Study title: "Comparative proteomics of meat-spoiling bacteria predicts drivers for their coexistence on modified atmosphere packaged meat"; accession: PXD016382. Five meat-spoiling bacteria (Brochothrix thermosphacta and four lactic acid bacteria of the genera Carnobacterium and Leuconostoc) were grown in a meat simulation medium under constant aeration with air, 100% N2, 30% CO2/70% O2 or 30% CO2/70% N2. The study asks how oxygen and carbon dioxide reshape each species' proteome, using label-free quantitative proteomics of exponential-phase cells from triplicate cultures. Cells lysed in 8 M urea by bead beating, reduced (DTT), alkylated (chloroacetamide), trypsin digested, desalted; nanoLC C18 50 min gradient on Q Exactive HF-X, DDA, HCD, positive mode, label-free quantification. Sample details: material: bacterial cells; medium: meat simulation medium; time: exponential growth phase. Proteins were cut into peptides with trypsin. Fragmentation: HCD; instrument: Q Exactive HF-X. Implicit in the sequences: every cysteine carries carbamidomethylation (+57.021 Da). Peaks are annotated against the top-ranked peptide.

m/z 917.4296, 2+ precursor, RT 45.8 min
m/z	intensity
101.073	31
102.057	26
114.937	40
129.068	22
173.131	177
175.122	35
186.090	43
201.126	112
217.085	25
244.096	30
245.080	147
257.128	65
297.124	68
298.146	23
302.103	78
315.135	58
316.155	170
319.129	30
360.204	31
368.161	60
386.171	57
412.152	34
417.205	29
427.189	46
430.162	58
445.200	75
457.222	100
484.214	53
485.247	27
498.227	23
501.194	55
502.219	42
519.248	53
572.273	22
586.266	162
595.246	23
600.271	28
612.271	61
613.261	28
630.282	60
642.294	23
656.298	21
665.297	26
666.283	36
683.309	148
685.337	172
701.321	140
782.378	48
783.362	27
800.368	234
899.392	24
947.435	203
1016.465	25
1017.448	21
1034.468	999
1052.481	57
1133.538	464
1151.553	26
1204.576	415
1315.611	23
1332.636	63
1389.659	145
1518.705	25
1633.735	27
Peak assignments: no ion series assigned
Assignment: no confident match
Neutral mass: 1832.845 Da